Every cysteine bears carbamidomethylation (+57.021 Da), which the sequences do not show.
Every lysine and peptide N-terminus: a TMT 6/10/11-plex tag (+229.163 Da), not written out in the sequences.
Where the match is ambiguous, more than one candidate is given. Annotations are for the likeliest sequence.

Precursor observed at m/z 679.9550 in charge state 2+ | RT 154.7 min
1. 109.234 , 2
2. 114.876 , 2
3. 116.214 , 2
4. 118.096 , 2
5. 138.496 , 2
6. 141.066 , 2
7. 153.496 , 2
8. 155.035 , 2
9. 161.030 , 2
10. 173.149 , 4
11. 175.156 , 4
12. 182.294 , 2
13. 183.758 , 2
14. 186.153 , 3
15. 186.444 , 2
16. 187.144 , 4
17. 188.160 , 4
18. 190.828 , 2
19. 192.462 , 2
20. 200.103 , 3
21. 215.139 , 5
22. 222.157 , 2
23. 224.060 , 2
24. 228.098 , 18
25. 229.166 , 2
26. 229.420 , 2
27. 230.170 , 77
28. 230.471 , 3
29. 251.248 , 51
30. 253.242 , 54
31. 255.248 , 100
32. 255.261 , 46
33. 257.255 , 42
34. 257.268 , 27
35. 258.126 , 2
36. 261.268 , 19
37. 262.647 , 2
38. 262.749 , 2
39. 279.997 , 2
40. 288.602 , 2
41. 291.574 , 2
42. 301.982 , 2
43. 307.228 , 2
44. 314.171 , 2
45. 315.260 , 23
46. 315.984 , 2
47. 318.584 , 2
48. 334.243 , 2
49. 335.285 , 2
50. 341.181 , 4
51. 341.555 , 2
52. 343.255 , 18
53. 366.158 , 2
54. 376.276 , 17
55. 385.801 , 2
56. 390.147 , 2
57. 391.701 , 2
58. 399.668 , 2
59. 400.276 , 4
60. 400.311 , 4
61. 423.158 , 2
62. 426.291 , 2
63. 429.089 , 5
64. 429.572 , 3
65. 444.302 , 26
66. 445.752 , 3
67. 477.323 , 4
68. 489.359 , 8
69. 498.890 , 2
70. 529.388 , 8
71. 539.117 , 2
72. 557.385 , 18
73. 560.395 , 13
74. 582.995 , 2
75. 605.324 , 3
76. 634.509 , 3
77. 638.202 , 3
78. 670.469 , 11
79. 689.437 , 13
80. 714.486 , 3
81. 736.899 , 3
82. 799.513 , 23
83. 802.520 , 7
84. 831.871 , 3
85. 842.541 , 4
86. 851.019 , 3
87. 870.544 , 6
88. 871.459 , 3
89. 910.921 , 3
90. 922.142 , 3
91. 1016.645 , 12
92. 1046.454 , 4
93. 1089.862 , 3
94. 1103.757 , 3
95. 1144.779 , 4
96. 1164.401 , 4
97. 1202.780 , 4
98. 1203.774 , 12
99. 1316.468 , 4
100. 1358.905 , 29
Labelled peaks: {"y1+ +K": 376.276, "y2+ +L": 489.359, "y3+ +A": 560.395, "y4+ +E": 689.437, "y5+ +L": 802.520, "y7+ +TI": 1016.645, "b1+ +I": 343.255, "b2+ +T": 444.302, "b3+ +I": 557.385, "b4+ +L": 670.469, "b5+ +E": 799.513, "b6+ +A": 870.544, "b2-H2O+": 426.291, "a1+": 315.260, "a3+": 529.388, "precursor+": 1358.905, "internal-LEA": 314.171, "cleaved tag": 230.170}
Possible sequences:
* ITILEALK (prob. 99%)
PTMs: only the fixed ones
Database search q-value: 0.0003
Protein: Desmoplakin a (A0A3Q2DHX6)
Species: Cyprinodon variegatus

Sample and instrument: Organism(s): Cyprinodon variegatus. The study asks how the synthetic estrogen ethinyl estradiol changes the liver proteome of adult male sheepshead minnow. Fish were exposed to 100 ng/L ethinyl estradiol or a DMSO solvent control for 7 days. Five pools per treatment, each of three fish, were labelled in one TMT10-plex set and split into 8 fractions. Sample conditions: run type: fraction series; material: liver; sex: male; TMT mix: 5 ethinyl estradiol 100 ng/L pools and 5 solvent control (DMSO) pools; time: 7 days exposure. Peptides were generated by digestion with trypsin. Acquired on LTQ Orbitrap Elite.